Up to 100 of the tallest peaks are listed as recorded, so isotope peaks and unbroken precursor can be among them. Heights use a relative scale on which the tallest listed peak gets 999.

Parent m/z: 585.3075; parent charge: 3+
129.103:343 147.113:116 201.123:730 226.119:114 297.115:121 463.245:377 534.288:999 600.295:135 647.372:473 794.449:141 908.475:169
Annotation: y1 (147.113) | y5 (463.245) | y6 (534.288) | y7 (647.372) | y8 (794.449) | y9 (908.475) | b5 (600.295) | y1-H2O (129.103) | a2 (201.123)
Suggested sequence: DLNKEVFNFLATAGSK
P(correct): 90%
Calculated monoisotopic mass: 1752.9046 Da
Protein: Probable aconitate hydratase, mitochondrial (aco-2, P34455)
Location: 142-157
Observed mass: 1752.901 Da
Order taken from the database: D1-E5, V6-F7, T12-S15

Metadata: Sample species: Caenorhabditis elegans. The sample: material: whole animals, neuronal proteins labelled by TurboID; genotype: pan-neuronal pkc-1(A160E) gain of function; pan-neuronal TurboID; time: young adult; extract: streptavidin-enriched proteins, total peptides. Peptides were produced with trypsin as the protease. Measured on Q Exactive HF (HCD).